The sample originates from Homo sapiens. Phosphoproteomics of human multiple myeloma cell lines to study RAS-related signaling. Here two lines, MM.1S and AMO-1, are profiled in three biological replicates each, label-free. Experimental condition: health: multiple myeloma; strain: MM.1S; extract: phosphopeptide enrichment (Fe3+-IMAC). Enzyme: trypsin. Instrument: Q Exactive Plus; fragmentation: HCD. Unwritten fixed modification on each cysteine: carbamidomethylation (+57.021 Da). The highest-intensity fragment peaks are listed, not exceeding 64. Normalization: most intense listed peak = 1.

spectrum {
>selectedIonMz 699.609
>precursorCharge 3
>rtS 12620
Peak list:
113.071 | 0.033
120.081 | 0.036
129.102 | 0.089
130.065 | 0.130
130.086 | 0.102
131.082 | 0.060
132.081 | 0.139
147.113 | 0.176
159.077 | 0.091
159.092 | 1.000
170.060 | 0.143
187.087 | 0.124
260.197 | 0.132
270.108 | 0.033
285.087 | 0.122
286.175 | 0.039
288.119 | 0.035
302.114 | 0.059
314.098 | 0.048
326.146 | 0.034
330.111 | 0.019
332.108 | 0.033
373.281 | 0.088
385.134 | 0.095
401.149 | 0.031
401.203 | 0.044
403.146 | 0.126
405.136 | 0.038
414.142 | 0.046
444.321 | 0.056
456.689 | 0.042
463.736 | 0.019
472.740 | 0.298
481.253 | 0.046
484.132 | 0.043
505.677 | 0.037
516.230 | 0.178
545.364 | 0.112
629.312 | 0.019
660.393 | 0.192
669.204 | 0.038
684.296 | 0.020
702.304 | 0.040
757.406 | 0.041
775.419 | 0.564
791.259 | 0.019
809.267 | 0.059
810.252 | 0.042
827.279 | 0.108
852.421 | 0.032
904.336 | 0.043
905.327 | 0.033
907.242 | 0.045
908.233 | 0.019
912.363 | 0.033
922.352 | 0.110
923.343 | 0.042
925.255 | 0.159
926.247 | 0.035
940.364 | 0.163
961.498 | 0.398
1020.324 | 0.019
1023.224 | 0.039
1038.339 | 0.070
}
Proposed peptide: GTGQS[Phospho]DDS[Phospho]DIWDDTALIK
Probability: 80%
Alternatives: GT[Phospho]GQSDDS[Phospho]DIWDDTALIK [10%]; GT[Phospho]GQS[Phospho]DDSDIWDDTALIK [10%]
Too few site-determining ions to place the modification firmly.
Source protein: Survival motor neuron protein (SMN1, Q16637) | Measured neutral mass: 2095.805 Da
Identified fragments, assuming the first: 159.092 = W immonium, 775.419 = y7, 961.498 = y8, 472.740 = y8-NH3 2+, 660.393 = y6, 147.113 = y1, 925.255 = b9-H3PO4, 260.197 = y2, 403.146 = internal DDTA, 545.364 = y5, 130.086 = y1-NH3, 159.077 = b2, 129.102 = y1-H2O, 373.281 = y3, 1038.339 = b10-H3PO4, 131.082 = a2, 302.114 = internal WD, 444.321 = y4, 314.098 = internal DDT-H2O, 481.253 = y8 2+, 401.203 = internal DTAL, 757.406 = y7-H2O, 286.175 = internal TAL, 288.119 = internal DTA, 326.146 = b4-H2O, 270.108 = internal DTA-H2O, 332.108 = internal DDT